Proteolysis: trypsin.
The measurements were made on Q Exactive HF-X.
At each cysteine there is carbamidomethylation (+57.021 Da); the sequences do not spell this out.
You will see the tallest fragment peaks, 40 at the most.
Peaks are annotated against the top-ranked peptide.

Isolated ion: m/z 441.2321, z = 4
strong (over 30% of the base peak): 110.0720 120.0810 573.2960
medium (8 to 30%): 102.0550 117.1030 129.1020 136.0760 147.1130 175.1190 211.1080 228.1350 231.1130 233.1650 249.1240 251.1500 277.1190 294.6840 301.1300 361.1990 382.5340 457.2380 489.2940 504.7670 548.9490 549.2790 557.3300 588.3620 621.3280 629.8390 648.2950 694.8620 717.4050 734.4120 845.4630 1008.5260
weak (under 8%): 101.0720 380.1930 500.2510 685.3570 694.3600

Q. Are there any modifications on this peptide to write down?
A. No.

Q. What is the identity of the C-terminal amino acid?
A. Residue: arginine (R).

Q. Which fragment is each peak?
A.
ion	m/z
imm. Q	101.0720
imm. E	102.0550
imm. H	110.0720
imm. F	120.0810
imm. Y	136.0760
y1	175.1190
b2-NH3	211.1080
b2	228.1350
int FE-CO	249.1240
int LH	251.1500
int FE	277.1190
y4++	294.6840
int HY	301.1300
y2	361.1990
int ELH	380.1930
y8+++	382.5340
y3	489.2940
y7++	504.7670
y8++	573.2960
y4	588.3620
y9-NH3++	621.3280
y9++	629.8390
y10-H2O++	685.3570
y10++	694.3600
y10++ isotope	694.8620
y5	717.4050
y6	845.4630
y7	1008.5260

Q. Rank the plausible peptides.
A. VQFELHYQEVKWR - 99%